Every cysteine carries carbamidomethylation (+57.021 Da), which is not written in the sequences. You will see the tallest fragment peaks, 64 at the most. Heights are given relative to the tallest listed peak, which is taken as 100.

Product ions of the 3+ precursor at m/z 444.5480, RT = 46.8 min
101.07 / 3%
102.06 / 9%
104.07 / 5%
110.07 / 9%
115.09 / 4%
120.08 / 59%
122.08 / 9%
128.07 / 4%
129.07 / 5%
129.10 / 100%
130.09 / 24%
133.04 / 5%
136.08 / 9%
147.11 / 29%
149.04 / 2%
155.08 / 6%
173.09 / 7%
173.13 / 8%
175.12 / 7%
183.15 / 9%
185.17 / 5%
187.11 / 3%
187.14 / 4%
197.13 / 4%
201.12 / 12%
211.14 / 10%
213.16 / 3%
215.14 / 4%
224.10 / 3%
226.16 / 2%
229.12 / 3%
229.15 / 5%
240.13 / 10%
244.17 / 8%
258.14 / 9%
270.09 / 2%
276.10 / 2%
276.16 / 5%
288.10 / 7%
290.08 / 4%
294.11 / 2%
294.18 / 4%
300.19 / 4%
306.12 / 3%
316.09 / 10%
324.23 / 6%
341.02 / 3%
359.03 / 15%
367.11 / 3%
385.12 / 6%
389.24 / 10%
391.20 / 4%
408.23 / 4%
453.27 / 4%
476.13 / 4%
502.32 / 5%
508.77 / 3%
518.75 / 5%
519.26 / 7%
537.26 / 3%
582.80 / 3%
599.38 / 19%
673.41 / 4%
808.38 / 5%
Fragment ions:
ion	m/z
y1	147.11
y2	276.16
y3	389.24
y4	502.32
y5	599.38
y5++	300.19
y8++	508.77
b2	316.09
b3	476.13
y1-H2O	129.10
y1-NH3	130.09
y2-H2O	258.14
a1	128.07
a2	288.10
int PLL	324.23
int PLLE	453.27
E immonium	102.06
C(cam) immonium	133.04
ID: [+26.0157]-ECCEKPLLEK
How sure: strong, 90%
PTMs: an acetaldehyde adduct on the N-terminus | Precursor mass error: -3.0 ppm | Intensity explained: 46% | Bonds covered: 7 of 9 | Protein's organism: Homo sapiens

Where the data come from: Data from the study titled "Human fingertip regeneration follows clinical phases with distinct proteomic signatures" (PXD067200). Sample: Homo sapiens. Experimental condition: material: wound fluid; clinical group: fingertip amputation wound; treatment: silicone finger cap. Enzymatic digestion was performed using trypsin. Mass spectrometer used: Q Exactive HF.